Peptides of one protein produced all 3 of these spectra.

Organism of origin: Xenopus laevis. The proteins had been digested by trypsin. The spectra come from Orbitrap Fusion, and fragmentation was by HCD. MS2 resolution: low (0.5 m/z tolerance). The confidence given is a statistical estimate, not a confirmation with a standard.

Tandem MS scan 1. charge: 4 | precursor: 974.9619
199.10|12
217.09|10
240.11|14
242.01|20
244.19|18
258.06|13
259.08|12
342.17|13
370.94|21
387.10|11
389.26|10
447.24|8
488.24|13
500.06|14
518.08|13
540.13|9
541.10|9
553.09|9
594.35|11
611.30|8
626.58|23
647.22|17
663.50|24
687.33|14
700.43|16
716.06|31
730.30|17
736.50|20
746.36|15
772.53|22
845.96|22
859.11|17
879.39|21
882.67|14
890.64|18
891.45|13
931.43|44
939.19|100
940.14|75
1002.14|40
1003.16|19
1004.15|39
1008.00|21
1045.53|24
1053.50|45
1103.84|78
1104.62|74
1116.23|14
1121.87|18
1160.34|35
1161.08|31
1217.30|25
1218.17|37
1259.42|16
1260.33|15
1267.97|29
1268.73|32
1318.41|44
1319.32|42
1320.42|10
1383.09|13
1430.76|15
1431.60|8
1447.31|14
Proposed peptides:
1) DGSEEETEQEQTTNLTVEPHVIPNRGPYPYNQPK: very strong
Peak assignments:
- 242.01: b(3)-18
- 244.19: y(2)
- 389.26: b(4)
- 518.08: b(5)
- 647.22: b(6)
- 716.06: y(12)^2
- 730.30: b(7)-18 or y(19)-18^3
- 746.36: y(6)
- 772.53: y(13)^2
- 879.39: y(23)^3
- 890.64: y(15)^2
- 939.19: y(16)^2
- 1002.14: b(18)-18^2
- 1053.50: y(18)^2
- 1103.84: y(19)^2
- 1160.34: y(20)^2
- 1217.30: y(21)^2
- 1267.97: y(22)^2
- 1318.41: y(23)^2
- 1430.76: y(12)
- 1431.60: y(12) isotope

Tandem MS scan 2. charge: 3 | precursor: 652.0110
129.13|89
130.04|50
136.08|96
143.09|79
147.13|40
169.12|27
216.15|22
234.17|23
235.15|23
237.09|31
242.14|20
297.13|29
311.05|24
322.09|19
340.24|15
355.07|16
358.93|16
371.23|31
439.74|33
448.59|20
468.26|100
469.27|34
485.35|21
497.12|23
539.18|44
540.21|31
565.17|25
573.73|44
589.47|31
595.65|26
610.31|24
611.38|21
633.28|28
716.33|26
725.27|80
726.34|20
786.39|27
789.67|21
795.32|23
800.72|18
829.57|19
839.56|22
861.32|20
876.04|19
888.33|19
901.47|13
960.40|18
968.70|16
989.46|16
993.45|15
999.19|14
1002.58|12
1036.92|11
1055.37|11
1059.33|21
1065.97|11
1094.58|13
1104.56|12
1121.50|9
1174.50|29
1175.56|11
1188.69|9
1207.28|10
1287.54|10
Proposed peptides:
1) GLPAQSLLANTYWAPHSK: very strong
Peak assignments:
- 129.13: y(1)-18
- 136.08: imm(Y)
- 143.09: a(2)
- 147.13: y(1)
- 216.15: y(2)-18
- 234.17: y(2)
- 371.23: y(3)
- 468.26: y(4)
- 469.27: y(4) isotope
- 539.18: y(5)
- 633.28: y(17)^3
- 725.27: y(6)
- 726.34: y(6) isotope
- 888.33: y(7)
- 989.46: y(8)
- 1174.50: y(10)
- 1175.56: y(10) isotope
- 1287.54: y(11)

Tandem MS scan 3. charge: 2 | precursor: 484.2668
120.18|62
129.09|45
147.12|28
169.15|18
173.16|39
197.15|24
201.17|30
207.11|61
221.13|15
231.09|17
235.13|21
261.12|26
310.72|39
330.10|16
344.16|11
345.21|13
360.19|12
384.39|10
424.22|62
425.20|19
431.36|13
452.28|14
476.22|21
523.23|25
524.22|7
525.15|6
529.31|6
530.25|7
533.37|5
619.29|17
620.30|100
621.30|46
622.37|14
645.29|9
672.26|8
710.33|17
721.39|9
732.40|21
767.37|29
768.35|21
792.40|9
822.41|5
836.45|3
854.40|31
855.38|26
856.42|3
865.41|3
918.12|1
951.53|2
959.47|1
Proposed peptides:
1) ISFPVYGGK: very strong
Peak assignments:
- 120.18: imm(F)
- 129.09: y(1)-18
- 147.12: y(1)
- 173.16: a(2)
- 201.17: b(2)
- 261.12: y(3)
- 310.72: y(6)^2
- 330.10: b(3)-18
- 384.39: y(7)^2
- 424.22: y(4)
- 425.20: y(4) isotope
- 523.23: y(5)
- 524.22: y(5) isotope
- 620.30: y(6)
- 621.30: y(6) isotope
- 767.37: y(7)
- 836.45: y(8)-18
- 854.40: y(8)

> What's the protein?
RNA helicase aquarius (aqr.L, A0A1L8FAT2).